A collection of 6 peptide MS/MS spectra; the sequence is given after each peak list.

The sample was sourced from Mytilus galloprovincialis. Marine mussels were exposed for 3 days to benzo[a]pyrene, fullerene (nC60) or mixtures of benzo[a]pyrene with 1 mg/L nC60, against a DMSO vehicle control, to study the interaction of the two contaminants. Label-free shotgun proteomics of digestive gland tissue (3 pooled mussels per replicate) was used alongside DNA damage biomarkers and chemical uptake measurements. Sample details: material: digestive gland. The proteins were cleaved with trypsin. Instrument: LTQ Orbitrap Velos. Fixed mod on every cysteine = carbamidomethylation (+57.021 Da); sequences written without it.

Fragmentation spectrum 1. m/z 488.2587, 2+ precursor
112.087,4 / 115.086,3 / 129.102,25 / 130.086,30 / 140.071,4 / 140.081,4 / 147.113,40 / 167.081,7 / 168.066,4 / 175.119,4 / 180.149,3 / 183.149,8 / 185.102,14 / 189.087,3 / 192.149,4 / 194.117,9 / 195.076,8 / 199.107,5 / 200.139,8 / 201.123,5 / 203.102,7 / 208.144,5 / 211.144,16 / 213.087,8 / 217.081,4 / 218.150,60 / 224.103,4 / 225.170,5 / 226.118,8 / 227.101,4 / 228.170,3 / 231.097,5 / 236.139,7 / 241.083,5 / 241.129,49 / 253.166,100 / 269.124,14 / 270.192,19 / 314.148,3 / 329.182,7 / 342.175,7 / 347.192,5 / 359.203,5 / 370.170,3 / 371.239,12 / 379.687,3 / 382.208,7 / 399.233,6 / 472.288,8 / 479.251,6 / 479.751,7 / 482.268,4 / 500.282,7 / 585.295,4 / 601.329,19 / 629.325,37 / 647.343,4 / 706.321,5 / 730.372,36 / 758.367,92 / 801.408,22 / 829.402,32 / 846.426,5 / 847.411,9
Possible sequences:
#1 LRETEEAK (high)
Chemical formula: C40H70N12O16
Order taken from the database: L1-R2
Fragment matches:
112.087,4 immonium R-17 / 115.086,3 unassigned / 129.102,25 y1-18 / 130.086,30 y1-17 / 140.071,4 unassigned / 140.081,4 unassigned / 147.113,40 y1 / 167.081,7 unassigned / 168.066,4 unassigned / 175.119,4 unassigned / 180.149,3 unassigned / 183.149,8 unassigned / 185.102,14 unassigned / 189.087,3 unassigned / 192.149,4 unassigned / 194.117,9 unassigned / 195.076,8 unassigned / 199.107,5 unassigned / 200.139,8 y2-18 / 201.123,5 y2-17 / 203.102,7 int ET-28 / 208.144,5 unassigned / 211.144,16 unassigned / 213.087,8 int ET-18 / 217.081,4 unassigned / 218.150,60 y2 / 224.103,4 unassigned / 225.170,5 unassigned / 226.118,8 unassigned / 227.101,4 unassigned / 228.170,3 unassigned / 231.097,5 int ET / 236.139,7 unassigned / 241.083,5 unassigned / 241.129,49 unassigned / 253.166,100 b2-17 / 269.124,14 unassigned / 270.192,19 b2 / 314.148,3 unassigned / 329.182,7 y3-18 / 342.175,7 unassigned / 347.192,5 y3 / 359.203,5 unassigned / 370.170,3 unassigned / 371.239,12 a3 / 379.687,3 b6^2 / 382.208,7 b3-17 / 399.233,6 b3 / 472.288,8 a4 / 479.251,6 precursor-18^2 / 479.751,7 precursor-18^2 13C / 482.268,4 b4-18 / 500.282,7 b4 / 585.295,4 unassigned / 601.329,19 a5 / 629.325,37 b5 / 647.343,4 unassigned / 706.321,5 y6 / 730.372,36 a6 / 758.367,92 b6 / 801.408,22 a7 / 829.402,32 b7 / 846.426,5 unassigned / 847.411,9 unassigned

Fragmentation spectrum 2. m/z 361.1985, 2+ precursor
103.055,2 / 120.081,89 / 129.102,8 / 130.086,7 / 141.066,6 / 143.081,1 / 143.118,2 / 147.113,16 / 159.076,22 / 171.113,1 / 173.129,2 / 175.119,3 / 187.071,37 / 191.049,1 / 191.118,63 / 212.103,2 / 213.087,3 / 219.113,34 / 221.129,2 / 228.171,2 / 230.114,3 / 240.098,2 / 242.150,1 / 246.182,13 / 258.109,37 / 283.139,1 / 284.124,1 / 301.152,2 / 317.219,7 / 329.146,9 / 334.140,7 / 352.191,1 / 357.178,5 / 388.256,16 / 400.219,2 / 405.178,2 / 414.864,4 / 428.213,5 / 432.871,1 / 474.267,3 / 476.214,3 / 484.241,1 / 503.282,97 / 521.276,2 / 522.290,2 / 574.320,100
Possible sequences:
#1 FADAAVK (high)
Chemical formula: C33H52N8O10
Order taken from the database: none
Fragment matches:
103.055,2 unassigned / 120.081,89 immonium F / 129.102,8 y1-18 / 130.086,7 y1-17 / 141.066,6 unassigned / 143.081,1 int AA / 143.118,2 int AV-28 / 147.113,16 y1 / 159.076,22 int AD-28 / 171.113,1 int AV / 173.129,2 unassigned / 175.119,3 unassigned / 187.071,37 int AD / 191.049,1 unassigned / 191.118,63 a2 / 212.103,2 unassigned / 213.087,3 unassigned / 219.113,34 b2 / 221.129,2 unassigned / 228.171,2 y2-18 / 230.114,3 unassigned / 240.098,2 unassigned / 242.150,1 int AAV / 246.182,13 y2 / 258.109,37 int ADA / 283.139,1 unassigned / 284.124,1 unassigned / 301.152,2 unassigned / 317.219,7 y3 / 329.146,9 int ADAA / 334.140,7 b3 / 352.191,1 precursor-18^2 / 357.178,5 int DAAV / 388.256,16 y4 / 400.219,2 unassigned / 405.178,2 b4 / 414.864,4 unassigned / 428.213,5 unassigned / 432.871,1 unassigned / 474.267,3 unassigned / 476.214,3 b5 / 484.241,1 unassigned / 503.282,97 y5 / 521.276,2 unassigned / 522.290,2 unassigned / 574.320,100 y6

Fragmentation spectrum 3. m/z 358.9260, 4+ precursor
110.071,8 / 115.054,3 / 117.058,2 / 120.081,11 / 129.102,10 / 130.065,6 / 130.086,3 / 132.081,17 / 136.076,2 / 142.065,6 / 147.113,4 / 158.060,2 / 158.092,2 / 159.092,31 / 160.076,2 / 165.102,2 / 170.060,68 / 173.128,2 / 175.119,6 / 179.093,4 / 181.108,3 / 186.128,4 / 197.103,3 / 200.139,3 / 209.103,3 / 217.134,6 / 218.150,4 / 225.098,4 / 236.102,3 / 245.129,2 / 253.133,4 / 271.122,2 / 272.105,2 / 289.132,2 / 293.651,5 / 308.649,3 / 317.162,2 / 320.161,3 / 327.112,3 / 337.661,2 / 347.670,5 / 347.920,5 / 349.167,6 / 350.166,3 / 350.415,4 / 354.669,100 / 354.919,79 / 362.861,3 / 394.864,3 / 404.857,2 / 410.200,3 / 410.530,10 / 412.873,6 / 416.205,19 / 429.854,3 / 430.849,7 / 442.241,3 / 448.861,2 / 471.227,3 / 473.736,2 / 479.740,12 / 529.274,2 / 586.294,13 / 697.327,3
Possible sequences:
#1 WCKPFQGSSHAK (high)
Chemical formula: C64H93N19O17S
Protein match: Small ribosomal subunit protein uS12 (MGAL_10B005683, A0A8B6DVT2)
Order taken from the database: P4-Q6, S9-H10
Fragment matches:
110.071,8 immonium H / 115.054,3 unassigned / 117.058,2 unassigned / 120.081,11 immonium F / 129.102,10 y1-18 / 130.065,6 unassigned / 130.086,3 y1-17 / 132.081,17 unassigned / 136.076,2 unassigned / 142.065,6 unassigned / 147.113,4 y1 / 158.060,2 unassigned / 158.092,2 unassigned / 159.092,31 immonium W / 160.076,2 unassigned / 165.102,2 unassigned / 170.060,68 unassigned / 173.128,2 unassigned / 175.119,6 unassigned / 179.093,4 unassigned / 181.108,3 int HA-28 / 186.128,4 unassigned / 197.103,3 int SH-28 / 200.139,3 y2-18 / 209.103,3 int HA / 217.134,6 int PF-28 / 218.150,4 y2 / 225.098,4 int SH / 236.102,3 unassigned / 245.129,2 int PF / 253.133,4 unassigned / 271.122,2 unassigned / 272.105,2 unassigned / 289.132,2 int CK / 293.651,5 y6^2 / 308.649,3 unassigned / 317.162,2 unassigned / 320.161,3 y9^3 / 327.112,3 unassigned / 337.661,2 unassigned / 347.670,5 unassigned / 347.920,5 unassigned / 349.167,6 y7-17^2 / 350.166,3 unassigned / 350.415,4 unassigned / 354.669,100 precursor-17^4 / 354.919,79 precursor-17^4 13C / 362.861,3 y10^3 / 394.864,3 unassigned / 404.857,2 unassigned / 410.200,3 unassigned / 410.530,10 unassigned / 412.873,6 unassigned / 416.205,19 y11^3 / 429.854,3 unassigned / 430.849,7 unassigned / 442.241,3 y4 / 448.861,2 unassigned / 471.227,3 y9-17^2 / 473.736,2 unassigned / 479.740,12 y9^2 / 529.274,2 y5 / 586.294,13 y6 / 697.327,3 y7-17

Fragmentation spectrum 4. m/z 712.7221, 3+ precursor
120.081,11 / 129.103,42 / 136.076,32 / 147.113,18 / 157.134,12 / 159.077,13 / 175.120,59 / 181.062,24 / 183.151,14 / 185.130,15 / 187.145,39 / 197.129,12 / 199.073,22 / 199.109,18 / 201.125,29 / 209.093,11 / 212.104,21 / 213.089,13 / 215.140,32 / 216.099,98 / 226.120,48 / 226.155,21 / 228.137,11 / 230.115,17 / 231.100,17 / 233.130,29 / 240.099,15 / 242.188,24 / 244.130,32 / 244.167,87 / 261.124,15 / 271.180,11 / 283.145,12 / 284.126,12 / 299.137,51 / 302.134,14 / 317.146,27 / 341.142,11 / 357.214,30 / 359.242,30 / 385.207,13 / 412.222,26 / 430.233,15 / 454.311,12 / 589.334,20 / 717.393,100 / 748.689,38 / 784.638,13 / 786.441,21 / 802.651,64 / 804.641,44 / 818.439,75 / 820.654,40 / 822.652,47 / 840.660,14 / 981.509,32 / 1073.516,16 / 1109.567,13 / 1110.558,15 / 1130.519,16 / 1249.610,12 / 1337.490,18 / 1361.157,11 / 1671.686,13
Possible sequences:
#1 SQTILKDIQQYTGATEAIR (high)
Chemical formula: C92H154N26O32
Protein match: CYRIA/CYRIB Rac1 binding domain-containing protein (MGAL_10B050588, A0A8B6FTK4)
Order taken from the database: S1-Q2, L5-D7, I8-Q9, G13-A14, T15-E16, A17-I18
Fragment matches:
120.081,11 unassigned / 129.103,42 unassigned / 136.076,32 immonium Y / 147.113,18 unassigned / 157.134,12 unassigned / 159.077,13 unassigned / 175.120,59 y1 / 181.062,24 unassigned / 183.151,14 unassigned / 185.130,15 unassigned / 187.145,39 unassigned / 197.129,12 unassigned / 199.073,22 b2-17 / 199.109,18 unassigned / 201.125,29 unassigned / 209.093,11 unassigned / 212.104,21 int TGA-18 / 213.089,13 unassigned / 215.140,32 unassigned / 216.099,98 b2 / 226.120,48 unassigned / 226.155,21 unassigned / 228.137,11 unassigned / 230.115,17 int TGA / 231.100,17 unassigned / 233.130,29 unassigned / 240.099,15 unassigned / 242.188,24 unassigned / 244.130,32 unassigned / 244.167,87 unassigned / 261.124,15 unassigned / 271.180,11 y2-17 / 283.145,12 unassigned / 284.126,12 int ATE-18 / 299.137,51 b3-18 / 302.134,14 int ATE / 317.146,27 b3 / 341.142,11 unassigned / 357.214,30 int LKD / 359.242,30 y3 / 385.207,13 b7-17^2 / 412.222,26 b4-18 / 430.233,15 b4 / 454.311,12 unassigned / 589.334,20 y5 / 717.393,100 y7 / 748.689,38 unassigned / 784.638,13 unassigned / 786.441,21 b7 / 802.651,64 unassigned / 804.641,44 unassigned / 818.439,75 y8 / 820.654,40 unassigned / 822.652,47 unassigned / 840.660,14 unassigned / 981.509,32 y9 / 1073.516,16 unassigned / 1109.567,13 y10 / 1110.558,15 unassigned / 1130.519,16 unassigned / 1249.610,12 unassigned / 1337.490,18 unassigned / 1361.157,11 unassigned / 1671.686,13 unassigned

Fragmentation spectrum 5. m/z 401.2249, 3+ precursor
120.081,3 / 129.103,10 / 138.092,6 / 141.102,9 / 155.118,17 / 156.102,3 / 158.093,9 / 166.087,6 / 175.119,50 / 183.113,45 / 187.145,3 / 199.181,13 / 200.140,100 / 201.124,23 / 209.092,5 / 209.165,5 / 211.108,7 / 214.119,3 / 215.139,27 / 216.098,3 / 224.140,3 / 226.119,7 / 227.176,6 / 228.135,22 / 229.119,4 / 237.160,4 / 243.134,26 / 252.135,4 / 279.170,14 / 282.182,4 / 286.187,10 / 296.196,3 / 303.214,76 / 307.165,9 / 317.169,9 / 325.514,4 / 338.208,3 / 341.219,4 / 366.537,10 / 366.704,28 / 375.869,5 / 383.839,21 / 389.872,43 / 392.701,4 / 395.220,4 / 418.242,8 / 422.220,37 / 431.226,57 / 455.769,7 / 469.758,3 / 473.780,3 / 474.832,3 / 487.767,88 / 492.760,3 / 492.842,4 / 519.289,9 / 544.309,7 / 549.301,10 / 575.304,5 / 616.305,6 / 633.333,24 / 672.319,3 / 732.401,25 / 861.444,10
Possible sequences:
#1 NLIEVNTDKR (high)
Chemical formula: C50H88N16O18
Protein match: Sulfide:quinone oxidoreductase, mitochondrial (MGAL_10B058865, A0A8B6HA03)
Order taken from the database: none
Fragment matches:
120.081,3 unassigned / 129.103,10 unassigned / 138.092,6 unassigned / 141.102,9 unassigned / 155.118,17 unassigned / 156.102,3 unassigned / 158.093,9 y1-17 / 166.087,6 unassigned / 175.119,50 y1 / 183.113,45 unassigned / 187.145,3 unassigned / 199.181,13 int LI-28 / 200.140,100 a2 / 201.124,23 int EV-28 / 209.092,5 unassigned / 209.165,5 unassigned / 211.108,7 b2-17 / 214.119,3 int VN / 215.139,27 int IE-28 / 216.098,3 int NT / 224.140,3 unassigned / 226.119,7 unassigned / 227.176,6 int LI / 228.135,22 b2 / 229.119,4 int EV / 237.160,4 unassigned / 243.134,26 int IE / 252.135,4 unassigned / 279.170,14 unassigned / 282.182,4 unassigned / 286.187,10 y2-17 / 296.196,3 unassigned / 303.214,76 y2 / 307.165,9 unassigned / 317.169,9 y5^2 / 325.514,4 y8^3 / 338.208,3 unassigned / 341.219,4 b3 / 366.537,10 unassigned / 366.704,28 y6^2 / 375.869,5 unassigned / 383.839,21 unassigned / 389.872,43 unassigned / 392.701,4 unassigned / 395.220,4 precursor-18^3 / 418.242,8 y3 / 422.220,37 y7-18^2 / 431.226,57 y7^2 / 455.769,7 unassigned / 469.758,3 unassigned / 473.780,3 unassigned / 474.832,3 unassigned / 487.767,88 y8^2 / 492.760,3 unassigned / 492.842,4 unassigned / 519.289,9 y4 / 544.309,7 y9^2 / 549.301,10 unassigned / 575.304,5 unassigned / 616.305,6 y5-17 / 633.333,24 y5 / 672.319,3 unassigned / 732.401,25 y6 / 861.444,10 y7

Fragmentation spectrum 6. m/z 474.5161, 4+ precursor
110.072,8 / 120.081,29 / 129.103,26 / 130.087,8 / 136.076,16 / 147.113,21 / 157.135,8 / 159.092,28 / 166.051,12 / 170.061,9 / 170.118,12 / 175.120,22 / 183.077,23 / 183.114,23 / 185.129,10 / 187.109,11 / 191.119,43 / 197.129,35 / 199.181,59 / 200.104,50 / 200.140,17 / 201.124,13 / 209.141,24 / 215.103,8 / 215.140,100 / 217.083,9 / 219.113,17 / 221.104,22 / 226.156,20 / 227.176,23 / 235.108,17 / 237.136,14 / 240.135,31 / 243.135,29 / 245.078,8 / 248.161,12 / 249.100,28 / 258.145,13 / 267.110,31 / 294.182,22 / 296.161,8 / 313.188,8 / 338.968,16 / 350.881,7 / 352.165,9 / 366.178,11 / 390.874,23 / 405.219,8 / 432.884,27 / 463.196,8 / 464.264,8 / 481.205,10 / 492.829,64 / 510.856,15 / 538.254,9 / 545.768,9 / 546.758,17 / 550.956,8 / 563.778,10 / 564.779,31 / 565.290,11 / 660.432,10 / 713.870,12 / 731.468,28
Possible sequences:
#1 LLEIAQVPKEHVDEFK (fairly high)
Chemical formula: C87H139N21O26
Protein match: UTP--glucose-1-phosphate uridylyltransferase (MGAL_10B071031, A0A8B6ET33)
Order taken from the database: E3-I4, A5-V12, D13-E14
Fragment matches:
110.072,8 immonium H / 120.081,29 immonium F / 129.103,26 y1-18 / 130.087,8 y1-17 / 136.076,16 unassigned / 147.113,21 y1 / 157.135,8 unassigned / 159.092,28 unassigned / 166.051,12 unassigned / 170.061,9 unassigned / 170.118,12 unassigned / 175.120,22 unassigned / 183.077,23 unassigned / 183.114,23 unassigned / 185.129,10 unassigned / 187.109,11 unassigned / 191.119,43 unassigned / 197.129,35 unassigned / 199.181,59 a2 / 200.104,50 unassigned / 200.140,17 unassigned / 201.124,13 unassigned / 209.141,24 unassigned / 215.103,8 unassigned / 215.140,100 unassigned / 217.083,9 unassigned / 219.113,17 unassigned / 221.104,22 unassigned / 226.156,20 unassigned / 227.176,23 b2 / 235.108,17 unassigned / 237.136,14 unassigned / 240.135,31 unassigned / 243.135,29 unassigned / 245.078,8 unassigned / 248.161,12 unassigned / 249.100,28 unassigned / 258.145,13 unassigned / 267.110,31 unassigned / 294.182,22 y2 / 296.161,8 unassigned / 313.188,8 unassigned / 338.968,16 unassigned / 350.881,7 unassigned / 352.165,9 unassigned / 366.178,11 unassigned / 390.874,23 unassigned / 405.219,8 unassigned / 432.884,27 unassigned / 463.196,8 unassigned / 464.264,8 unassigned / 481.205,10 unassigned / 492.829,64 unassigned / 510.856,15 unassigned / 538.254,9 y4 / 545.768,9 unassigned / 546.758,17 unassigned / 550.956,8 unassigned / 563.778,10 unassigned / 564.779,31 unassigned / 565.290,11 unassigned / 660.432,10 unassigned / 713.870,12 y12^2 / 731.468,28 unassigned